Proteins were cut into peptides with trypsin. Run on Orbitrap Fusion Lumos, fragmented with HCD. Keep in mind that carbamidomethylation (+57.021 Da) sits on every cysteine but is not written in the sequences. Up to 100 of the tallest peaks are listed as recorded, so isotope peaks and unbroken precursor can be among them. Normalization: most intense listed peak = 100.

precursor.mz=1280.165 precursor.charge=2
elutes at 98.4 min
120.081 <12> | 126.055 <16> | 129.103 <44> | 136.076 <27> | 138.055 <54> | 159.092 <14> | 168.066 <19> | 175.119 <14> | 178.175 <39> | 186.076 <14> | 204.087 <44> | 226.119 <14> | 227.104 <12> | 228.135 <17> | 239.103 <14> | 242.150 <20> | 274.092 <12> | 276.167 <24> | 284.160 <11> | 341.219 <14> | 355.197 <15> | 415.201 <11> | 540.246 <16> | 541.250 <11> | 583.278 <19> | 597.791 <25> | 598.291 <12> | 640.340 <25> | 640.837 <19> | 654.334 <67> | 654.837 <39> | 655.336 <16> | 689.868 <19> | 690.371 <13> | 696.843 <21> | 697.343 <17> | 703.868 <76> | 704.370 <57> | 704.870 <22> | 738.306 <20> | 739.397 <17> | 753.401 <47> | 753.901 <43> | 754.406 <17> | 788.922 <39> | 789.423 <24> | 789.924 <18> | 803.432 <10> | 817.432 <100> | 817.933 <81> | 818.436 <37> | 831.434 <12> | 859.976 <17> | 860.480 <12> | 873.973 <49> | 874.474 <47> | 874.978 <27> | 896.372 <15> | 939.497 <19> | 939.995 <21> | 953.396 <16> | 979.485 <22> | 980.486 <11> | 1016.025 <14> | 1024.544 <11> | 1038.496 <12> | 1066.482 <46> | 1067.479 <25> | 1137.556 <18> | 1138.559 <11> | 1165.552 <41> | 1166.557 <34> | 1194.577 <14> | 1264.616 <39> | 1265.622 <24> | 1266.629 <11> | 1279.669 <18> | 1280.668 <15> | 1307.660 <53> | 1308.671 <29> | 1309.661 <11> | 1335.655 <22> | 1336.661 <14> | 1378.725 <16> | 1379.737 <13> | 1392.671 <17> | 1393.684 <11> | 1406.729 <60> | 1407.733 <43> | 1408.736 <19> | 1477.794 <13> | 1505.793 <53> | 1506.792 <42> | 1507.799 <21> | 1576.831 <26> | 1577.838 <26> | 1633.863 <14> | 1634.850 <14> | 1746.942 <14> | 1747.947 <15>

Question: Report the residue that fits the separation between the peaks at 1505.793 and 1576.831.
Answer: It works out to 71.038, which fits alanine (A) (residue mass 71.037).

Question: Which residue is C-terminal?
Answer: It is glycine (G).

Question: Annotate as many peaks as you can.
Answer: [(136.076, "Y immonium"), (227.104, "internal PE"), (228.135, "internal VAG"), (239.103, "y2"), (242.150, "internal AGL"), (341.219, "internal AGLV"), (654.334, "b13++"), (654.837, "b13++ M+1"), (655.336, "b13++ M+2"), (703.868, "b14++"), (704.370, "b14++ M+1"), (704.870, "b14++ M+2"), (753.401, "b15++"), (753.901, "b15++ M+1"), (754.406, "b15++ M+2"), (788.922, "b16++"), (789.423, "b16++ M+1"), (789.924, "b16++ M+2"), (817.432, "b17++"), (817.933, "b17++ M+1"), (818.436, "b17++ M+2"), (873.973, "b18++"), (874.474, "b18++ M+1"), (874.978, "b18++ M+2"), (939.497, "b19++"), (939.995, "b19++ M+1"), (979.485, "b9"), (980.486, "b9 M+1"), (1137.556, "b11"), (1138.559, "b11 M+1"), (1194.577, "b12"), (1279.669, "a13"), (1280.668, "a13 M+1"), (1307.660, "b13"), (1308.671, "b13 M+1"), (1378.725, "a14"), (1379.737, "a14 M+1"), (1406.729, "b14"), (1407.733, "b14 M+1"), (1408.736, "b14 M+2"), (1477.794, "a15"), (1505.793, "b15"), (1506.792, "b15 M+1"), (1507.799, "b15 M+2"), (1576.831, "b16"), (1577.838, "b16 M+1"), (1633.863, "b17"), (1746.942, "b18"), (1747.947, "b18 M+1")]

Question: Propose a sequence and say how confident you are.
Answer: KLPETGTHDSAGLVVAGLMSTLAAYG
Estimated probability: 99%

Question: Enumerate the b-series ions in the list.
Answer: b9, b11, b12, b13, b14, b15, b16, b17, b18 and b19.

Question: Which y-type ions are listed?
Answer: y2.

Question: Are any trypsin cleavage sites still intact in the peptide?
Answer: 1 left uncut: after K1.